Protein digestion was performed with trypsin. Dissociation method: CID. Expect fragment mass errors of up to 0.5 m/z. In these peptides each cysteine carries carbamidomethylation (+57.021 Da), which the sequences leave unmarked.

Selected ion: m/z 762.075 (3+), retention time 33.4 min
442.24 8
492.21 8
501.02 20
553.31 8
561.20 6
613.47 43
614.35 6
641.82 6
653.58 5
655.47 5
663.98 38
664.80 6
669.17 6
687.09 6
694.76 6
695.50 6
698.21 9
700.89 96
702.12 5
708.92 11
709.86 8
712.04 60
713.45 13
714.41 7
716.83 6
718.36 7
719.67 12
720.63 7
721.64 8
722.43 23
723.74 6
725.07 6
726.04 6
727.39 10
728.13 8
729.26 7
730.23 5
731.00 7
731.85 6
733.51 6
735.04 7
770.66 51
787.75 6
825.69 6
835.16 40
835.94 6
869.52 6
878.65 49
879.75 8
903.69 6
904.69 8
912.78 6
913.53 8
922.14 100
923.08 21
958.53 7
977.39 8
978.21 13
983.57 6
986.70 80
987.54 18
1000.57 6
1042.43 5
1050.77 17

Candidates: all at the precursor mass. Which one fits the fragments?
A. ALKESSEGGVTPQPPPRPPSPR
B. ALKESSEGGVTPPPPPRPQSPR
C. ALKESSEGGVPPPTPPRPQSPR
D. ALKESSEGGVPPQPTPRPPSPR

ALKESSEGGVTPQPPPRPPSPR, choice A. The number of matched b and y ions is 16 for A, 11 for B, 10 for C and 12 for D.

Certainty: very high
Annotation: 442.24 (b(4)), 501.02 (y(9)++), 553.31 (y(5)), 613.47 (y(11)++), 663.98 (y(12)++), 700.89 (y(20)+++), 713.45 (y(13)++), 727.39 (b(7)-H2O), 770.66 (y(15)++), 835.16 (y(16)++), 878.65 (y(17)++), 922.14 (y(18)++), 958.53 (b(10)), 986.70 (y(19)++), 1000.57 (y(9)), 1050.77 (y(20)++)